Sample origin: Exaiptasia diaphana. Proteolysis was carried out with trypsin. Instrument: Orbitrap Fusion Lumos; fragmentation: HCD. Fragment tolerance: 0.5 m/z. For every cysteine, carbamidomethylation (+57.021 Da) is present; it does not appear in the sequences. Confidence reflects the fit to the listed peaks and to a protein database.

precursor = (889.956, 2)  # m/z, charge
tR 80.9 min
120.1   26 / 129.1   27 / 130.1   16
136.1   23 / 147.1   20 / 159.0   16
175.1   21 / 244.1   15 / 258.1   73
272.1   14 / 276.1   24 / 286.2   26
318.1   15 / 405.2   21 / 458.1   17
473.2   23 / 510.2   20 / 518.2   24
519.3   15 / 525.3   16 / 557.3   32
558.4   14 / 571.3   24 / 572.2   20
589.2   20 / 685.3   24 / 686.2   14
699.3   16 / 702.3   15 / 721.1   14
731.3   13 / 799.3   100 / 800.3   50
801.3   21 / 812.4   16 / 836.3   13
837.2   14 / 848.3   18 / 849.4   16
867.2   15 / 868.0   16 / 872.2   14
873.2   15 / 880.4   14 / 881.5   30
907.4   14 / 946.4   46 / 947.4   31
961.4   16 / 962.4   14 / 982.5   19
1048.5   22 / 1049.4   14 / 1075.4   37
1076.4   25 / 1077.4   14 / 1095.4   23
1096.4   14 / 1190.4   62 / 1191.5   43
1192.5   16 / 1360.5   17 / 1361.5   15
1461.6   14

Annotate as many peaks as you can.
y(1) (175.1); y(2) (276.1); y(3) (405.2); y(4) (518.2); y(6) (702.3); y(7) (799.3); y(8) (946.4); y(9) (1075.4); y(10) (1190.4); y(12) (1360.5); y(13) (1461.6); y(13)^2 (731.3); b(3) (318.1); y(6)-NH3 (685.3); b(5)-H2O (458.1); b(6)-H2O or y(5)-H2O (571.3); y(5) or b(6) (589.2); immonium F (120.1); y(7)+i (800.3); y(8)+i (947.4); y(9)+i (1076.4); y(10)+i (1191.5); y(12)+i (1361.5)

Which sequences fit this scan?
LGM[+15.9949]TGLDEFPLALETR (prob. 0.99)

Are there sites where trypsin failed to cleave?
No site was missed.